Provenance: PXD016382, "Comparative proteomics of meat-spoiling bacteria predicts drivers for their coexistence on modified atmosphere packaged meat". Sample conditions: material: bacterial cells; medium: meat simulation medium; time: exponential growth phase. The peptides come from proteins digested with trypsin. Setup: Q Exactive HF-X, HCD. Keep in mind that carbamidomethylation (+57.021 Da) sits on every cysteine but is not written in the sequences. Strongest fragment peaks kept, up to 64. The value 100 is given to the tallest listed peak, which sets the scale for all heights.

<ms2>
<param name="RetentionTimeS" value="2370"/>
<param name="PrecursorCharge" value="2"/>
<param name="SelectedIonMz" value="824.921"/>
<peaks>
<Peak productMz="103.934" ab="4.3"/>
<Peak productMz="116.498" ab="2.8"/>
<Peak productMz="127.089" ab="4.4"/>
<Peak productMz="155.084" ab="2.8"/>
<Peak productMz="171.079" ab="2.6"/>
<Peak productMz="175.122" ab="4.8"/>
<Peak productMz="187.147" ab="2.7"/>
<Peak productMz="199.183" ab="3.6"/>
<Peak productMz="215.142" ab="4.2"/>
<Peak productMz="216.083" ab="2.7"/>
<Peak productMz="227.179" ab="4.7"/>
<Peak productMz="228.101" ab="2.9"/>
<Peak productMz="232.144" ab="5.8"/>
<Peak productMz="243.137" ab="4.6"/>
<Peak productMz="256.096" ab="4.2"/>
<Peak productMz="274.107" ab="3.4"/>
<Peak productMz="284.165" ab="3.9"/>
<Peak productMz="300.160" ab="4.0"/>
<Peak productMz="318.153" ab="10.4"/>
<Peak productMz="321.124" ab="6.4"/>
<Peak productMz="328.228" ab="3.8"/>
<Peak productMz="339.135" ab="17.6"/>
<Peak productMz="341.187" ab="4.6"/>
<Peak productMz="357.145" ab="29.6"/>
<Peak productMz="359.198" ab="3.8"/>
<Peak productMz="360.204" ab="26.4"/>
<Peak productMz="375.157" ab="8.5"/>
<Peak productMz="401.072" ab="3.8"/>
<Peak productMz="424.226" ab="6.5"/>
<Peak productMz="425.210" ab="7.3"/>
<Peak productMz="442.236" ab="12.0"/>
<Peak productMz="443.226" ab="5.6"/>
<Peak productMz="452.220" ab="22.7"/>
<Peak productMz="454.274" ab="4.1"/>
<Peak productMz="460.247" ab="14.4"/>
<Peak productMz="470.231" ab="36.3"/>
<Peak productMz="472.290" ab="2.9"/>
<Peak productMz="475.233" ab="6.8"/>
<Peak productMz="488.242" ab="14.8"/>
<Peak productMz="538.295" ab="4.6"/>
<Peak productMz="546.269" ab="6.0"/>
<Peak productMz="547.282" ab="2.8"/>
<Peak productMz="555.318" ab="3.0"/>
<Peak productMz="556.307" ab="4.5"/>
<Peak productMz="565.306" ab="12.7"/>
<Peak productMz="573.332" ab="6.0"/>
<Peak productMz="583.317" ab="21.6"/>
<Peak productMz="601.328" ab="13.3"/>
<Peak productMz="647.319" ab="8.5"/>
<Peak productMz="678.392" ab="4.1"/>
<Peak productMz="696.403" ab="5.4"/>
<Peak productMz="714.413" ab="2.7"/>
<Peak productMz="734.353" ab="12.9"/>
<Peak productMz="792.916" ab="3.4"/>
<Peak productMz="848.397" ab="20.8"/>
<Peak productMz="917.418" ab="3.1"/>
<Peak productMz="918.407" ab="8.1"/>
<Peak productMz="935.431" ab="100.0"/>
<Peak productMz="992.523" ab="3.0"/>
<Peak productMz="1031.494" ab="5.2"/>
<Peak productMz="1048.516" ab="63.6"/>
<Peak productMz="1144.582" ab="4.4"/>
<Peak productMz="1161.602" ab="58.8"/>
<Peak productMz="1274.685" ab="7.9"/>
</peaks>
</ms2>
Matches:
#1 EGSTILISNSTADQGR (firm)
Matched intensity: 75% | Bonds covered: 13 of 15 | Source protein: Lipoprotein (metQ, A0A1D2LEG8) | Location: 127-142 | Observed mass: 1647.827 Da
Fragment ions: 175.12: y1, 187.15: int TI-CO, 199.18: int IL-CO, 215.14: int TI, 227.18: int IL, 232.14: y2, 256.10: b3-H2O, 274.11: b3, 328.23: int TIL, 357.15: b4-H2O, 359.20: int GSTI, 360.20: y3, 375.16: b4, 460.25: a5, 470.23: b5-H2O, 475.23: y4, 488.24: b5, 546.27: y5, 573.33: a6, 583.32: b6-H2O, 601.33: b6, 647.32: y6, 696.40: b7-H2O, 714.41: b7, 734.35: y7, 848.40: y8, 917.42: y9-H2O, 918.41: y9-NH3, 935.43: y9, 1031.49: y10-NH3, 1048.52: y10, 1144.58: y11-NH3, 1161.60: y11, 1274.69: y12